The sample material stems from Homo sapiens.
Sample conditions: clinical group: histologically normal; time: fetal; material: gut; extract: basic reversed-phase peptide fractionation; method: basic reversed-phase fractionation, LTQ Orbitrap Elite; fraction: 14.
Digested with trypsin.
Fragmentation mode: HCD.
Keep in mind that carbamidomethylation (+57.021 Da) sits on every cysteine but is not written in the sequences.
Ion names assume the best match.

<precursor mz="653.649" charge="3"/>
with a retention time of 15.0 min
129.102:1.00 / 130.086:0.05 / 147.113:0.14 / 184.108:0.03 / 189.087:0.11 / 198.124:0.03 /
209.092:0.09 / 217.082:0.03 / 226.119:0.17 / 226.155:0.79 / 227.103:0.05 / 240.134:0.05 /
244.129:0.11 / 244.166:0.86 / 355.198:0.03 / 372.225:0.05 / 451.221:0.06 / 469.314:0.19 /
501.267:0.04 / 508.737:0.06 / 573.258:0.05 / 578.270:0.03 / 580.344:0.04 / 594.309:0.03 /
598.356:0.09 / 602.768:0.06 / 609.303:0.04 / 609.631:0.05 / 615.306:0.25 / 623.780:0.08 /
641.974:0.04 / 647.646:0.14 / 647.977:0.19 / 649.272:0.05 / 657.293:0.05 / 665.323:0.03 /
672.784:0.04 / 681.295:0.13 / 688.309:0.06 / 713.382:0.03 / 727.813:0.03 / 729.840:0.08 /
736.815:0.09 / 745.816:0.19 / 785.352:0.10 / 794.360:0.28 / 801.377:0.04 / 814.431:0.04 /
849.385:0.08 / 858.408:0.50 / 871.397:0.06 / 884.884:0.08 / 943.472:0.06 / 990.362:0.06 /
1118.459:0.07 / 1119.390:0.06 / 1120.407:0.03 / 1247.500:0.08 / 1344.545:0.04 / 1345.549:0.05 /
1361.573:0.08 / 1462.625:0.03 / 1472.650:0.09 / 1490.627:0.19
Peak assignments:
mz,ion
147.113,y1 +K
244.166,y2 +P
469.314,y4 +PK
598.356,y5 +E
713.382,y6 +D
814.431,y7 +T
943.472,y8 +E
665.323,y11++ +RDD
729.840,y12++ +E
794.360,y13++ +E
858.408,y14++ +K
615.306,y15+++ +K
244.129,b2 +DK
372.225,b3 +K
501.267,b4 +E
451.221,b7++ +ERD
508.737,b8++ +D
573.258,b9++ +E
623.780,b10++ +T
1361.573,b11 +D
681.295,b11++
1490.627,b12 +E
745.816,b12++
129.102,y1-H2O
130.086,y1-NH3
226.155,y2-H2O
580.344,y5-H2O
226.119,b2-H2O
227.103,b2-NH3
355.198,b3-NH3
1344.545,b11-NH3
672.784,b11-NH3++
736.815,b12-H2O++
849.385,b14-H2O++
1462.625,a12
647.646,precursor-H2O+++
647.977,precursor-NH3+++
189.087,int(TD-CO)
217.082,int(TD)
1345.549,b11-NH3 M+1
Potential peptides:
1. DKKEERDDETDEPKPK, probability 99%
Molecular formula: C80H131N23O34
Bonds covered: 13 of 15
Protein match: Cell division cycle and apoptosis regulator protein 1 (CCAR1, Q8IX12)
Organism: Homo sapiens
Neutral mass: 1957.925 Da